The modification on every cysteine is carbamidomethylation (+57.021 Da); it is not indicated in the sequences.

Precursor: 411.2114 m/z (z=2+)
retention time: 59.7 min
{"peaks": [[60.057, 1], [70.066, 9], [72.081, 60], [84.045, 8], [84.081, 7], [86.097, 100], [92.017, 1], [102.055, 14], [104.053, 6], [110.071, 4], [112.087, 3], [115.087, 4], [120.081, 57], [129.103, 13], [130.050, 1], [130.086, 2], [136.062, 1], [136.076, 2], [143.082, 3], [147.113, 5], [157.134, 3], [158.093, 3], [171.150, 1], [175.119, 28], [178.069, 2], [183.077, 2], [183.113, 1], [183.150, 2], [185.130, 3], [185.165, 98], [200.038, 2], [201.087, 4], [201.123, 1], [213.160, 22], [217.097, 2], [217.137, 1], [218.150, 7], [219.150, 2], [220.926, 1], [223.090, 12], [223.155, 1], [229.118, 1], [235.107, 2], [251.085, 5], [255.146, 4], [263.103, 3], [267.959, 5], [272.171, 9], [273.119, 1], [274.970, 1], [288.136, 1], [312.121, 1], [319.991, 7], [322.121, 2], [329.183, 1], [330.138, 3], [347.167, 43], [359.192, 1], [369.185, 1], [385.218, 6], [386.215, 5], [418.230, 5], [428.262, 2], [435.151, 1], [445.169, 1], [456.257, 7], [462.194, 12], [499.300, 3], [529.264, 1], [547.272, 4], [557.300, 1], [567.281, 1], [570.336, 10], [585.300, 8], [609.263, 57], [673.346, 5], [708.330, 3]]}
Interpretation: LVFDGDR
Conf.: 0.99
Not ruled out: nothing close
Chemical formula: C36H56N10O12 | Theoretical neutral mass: 820.4079 Da | Mass error: +0.4 ppm | Share of listed intensity explained: 70% | Bond coverage: 5 of 6 | Taxon: Pseudomonas aeruginosa
Peak annotations: 72.08 imm. V | 86.10 imm. L/I | 112.09 imm. R-NH3 | 120.08 imm. F | 158.09 y1-NH3+ | 175.12 y1+ | 185.17 a2+ | 213.16 b2+ | 223.09 y4-NH3++ | 235.11 internal FD-CO | 263.10 internal FD | 273.12 y2-NH3+ | 330.14 y3-NH3+ | 347.17 y3+ | 435.15 internal FDGD | 445.17 y4-NH3+ | 462.19 y4+ | 609.26 y5+ | 708.33 y6+

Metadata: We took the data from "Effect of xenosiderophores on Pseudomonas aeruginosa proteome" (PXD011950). The sample was taken from Pseudomonas aeruginosa PAO1. Conditions of this sample: strain: PAO1; material: cell lysate; medium: iron-starvation medium. Protein cleavage by trypsin. The instrument used was Q Exactive.